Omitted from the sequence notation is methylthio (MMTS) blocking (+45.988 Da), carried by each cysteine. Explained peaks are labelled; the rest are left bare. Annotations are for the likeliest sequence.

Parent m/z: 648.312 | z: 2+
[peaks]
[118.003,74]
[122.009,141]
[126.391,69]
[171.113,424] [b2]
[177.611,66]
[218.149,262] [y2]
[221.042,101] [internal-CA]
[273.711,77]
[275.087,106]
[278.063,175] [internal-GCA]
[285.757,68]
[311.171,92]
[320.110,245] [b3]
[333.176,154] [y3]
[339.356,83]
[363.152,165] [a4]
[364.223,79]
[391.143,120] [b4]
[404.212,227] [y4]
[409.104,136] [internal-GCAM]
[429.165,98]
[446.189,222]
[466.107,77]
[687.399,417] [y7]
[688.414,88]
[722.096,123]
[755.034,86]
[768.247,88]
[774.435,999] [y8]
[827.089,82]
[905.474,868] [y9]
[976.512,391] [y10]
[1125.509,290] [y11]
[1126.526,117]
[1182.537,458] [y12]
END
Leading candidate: IGCAMSGLIADAK (0.99)
Formula: C53H94N14O17S3
Monoisotopic mass: 1294.6084 Da
Explained intensity: 75%
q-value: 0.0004
From protein: Proteasome subunit alpha type-5 (PSMA5, P28066)
Residues: 74-86
Observed mass: 1294.609 Da

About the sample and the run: Taxonomy: Homo sapiens. Sample conditions: strain: HEK293T; material: whole-cell lysate; extract: none (whole-cell digest); pool: Control-PEROXO and HA-PEROXO cells combined, high pH fractionated. The protease here was trypsin. Instrument: Q Exactive HF-X.